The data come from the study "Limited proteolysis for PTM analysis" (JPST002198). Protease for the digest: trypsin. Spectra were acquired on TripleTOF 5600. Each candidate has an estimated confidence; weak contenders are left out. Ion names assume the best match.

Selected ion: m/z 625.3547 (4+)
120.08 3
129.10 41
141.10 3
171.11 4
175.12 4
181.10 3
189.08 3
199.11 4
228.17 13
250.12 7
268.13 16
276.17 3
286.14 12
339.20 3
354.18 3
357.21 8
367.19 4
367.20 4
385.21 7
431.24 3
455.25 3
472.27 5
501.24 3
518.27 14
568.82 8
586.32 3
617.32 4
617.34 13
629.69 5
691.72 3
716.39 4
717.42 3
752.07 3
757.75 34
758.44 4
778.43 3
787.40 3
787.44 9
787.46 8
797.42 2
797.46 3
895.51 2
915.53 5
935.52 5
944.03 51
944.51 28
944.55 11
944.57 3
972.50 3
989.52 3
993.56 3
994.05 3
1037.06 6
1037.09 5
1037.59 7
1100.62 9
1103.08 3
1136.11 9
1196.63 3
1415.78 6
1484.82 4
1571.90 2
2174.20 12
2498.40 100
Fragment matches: y1 +R = 175.12, y4 +GAQ = 431.24, y5 +S = 518.27, y6 +V = 617.34, y7 +V = 716.39, y8 +A = 787.44, y9 +K = 915.53, y14 = 1415.78, y15 +R = 1571.90, y17++ +AF = 895.51, y18++ +P = 944.03, y18+++ = 629.69, y19++ +V = 993.56, y20++ +S = 1037.06, y20+++ = 691.72, y21 +T = 2174.20, y22++ +P = 1136.11, y22+++ = 757.75, b2 +VK = 228.17, y5-NH3 = 501.24, y18-NH3++ = 935.52, precursor = 2498.40, int PTS = 286.14, int PGAQ = 354.18, int AVVS = 357.21, int PTSV = 385.21, int PAFR = 472.27, F immonium = 120.08
Ranked matches:
1) VKPTSVPAFRPGAQFKAVVSGAQR	secure
Theoretical neutral mass: 2497.3918 Da | Precursor error: -0.8 ppm | Share of listed intensity explained: 61% | Bonds covered: 15 of 23 | Protein's organism: Mycobacterium tuberculosis | Precursor neutral mass: 2497.390 Da